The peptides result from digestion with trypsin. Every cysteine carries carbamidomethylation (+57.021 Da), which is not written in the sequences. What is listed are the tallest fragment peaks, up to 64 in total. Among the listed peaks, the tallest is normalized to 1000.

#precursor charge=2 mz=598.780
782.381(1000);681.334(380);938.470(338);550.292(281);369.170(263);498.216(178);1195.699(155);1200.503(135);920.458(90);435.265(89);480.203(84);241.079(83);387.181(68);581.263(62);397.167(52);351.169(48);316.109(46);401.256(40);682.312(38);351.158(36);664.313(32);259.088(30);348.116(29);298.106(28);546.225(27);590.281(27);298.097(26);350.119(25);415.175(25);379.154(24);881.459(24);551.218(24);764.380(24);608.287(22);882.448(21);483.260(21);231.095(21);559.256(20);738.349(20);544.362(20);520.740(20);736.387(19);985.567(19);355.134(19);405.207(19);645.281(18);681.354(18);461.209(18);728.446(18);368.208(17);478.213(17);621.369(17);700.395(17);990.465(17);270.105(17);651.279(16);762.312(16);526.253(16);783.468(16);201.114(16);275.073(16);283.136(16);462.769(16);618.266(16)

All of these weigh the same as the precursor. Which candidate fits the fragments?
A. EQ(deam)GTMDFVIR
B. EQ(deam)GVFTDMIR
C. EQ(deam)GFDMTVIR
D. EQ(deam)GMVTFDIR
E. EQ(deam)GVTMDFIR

Candidate E: EQ(deam)GVTMDFIR.

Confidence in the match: 95%
Assigned peaks:
435.265,y3
550.292,y4
681.334,y5
782.381,y6
881.459,y7
938.470,y8
259.088,b2
316.109,b3
415.175,b4
762.312,b7
664.313,y5-NH3
764.380,y6-H2O
920.458,y8-H2O
241.079,b2-H2O
298.106,b3-H2O
397.167,b4-H2O
498.216,b5-H2O
231.095,a2
387.181,a4
590.281,prec-NH3^2